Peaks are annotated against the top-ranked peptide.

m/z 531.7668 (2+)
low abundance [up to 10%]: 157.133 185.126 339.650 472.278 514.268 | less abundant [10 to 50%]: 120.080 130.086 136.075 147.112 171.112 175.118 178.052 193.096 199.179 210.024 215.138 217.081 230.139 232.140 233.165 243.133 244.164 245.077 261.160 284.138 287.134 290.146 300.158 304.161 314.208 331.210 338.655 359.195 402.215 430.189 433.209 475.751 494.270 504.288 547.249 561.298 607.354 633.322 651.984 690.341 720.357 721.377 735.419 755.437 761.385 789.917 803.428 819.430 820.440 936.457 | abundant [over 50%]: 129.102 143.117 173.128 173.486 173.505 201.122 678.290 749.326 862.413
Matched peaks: a2 173.128, y1 175.118, b2 201.122, y2 290.146, b3 314.208, y5++ 339.650, y4 547.249, y5 678.290, y6 749.326, y7 862.413
Call: SLLAMQEDR (0.99)
Formula: C43H75N13O16S; Calculated monoisotopic mass: 1061.5175 Da; Error: +1.4 ppm; Share of listed intensity explained: 29%; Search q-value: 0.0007; Source protein: Rho GTPase-activating protein 6 (Arhgap6, O54834); Measured neutral mass: 1061.519 Da; Residues whose order the peaks leave open: S1-L2, Q6-E7

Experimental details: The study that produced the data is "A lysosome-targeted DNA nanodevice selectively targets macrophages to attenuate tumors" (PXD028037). Species sampled: Mus musculus. The digestion used trypsin. Which instrument and fragmentation? Orbitrap Fusion Lumos and HCD.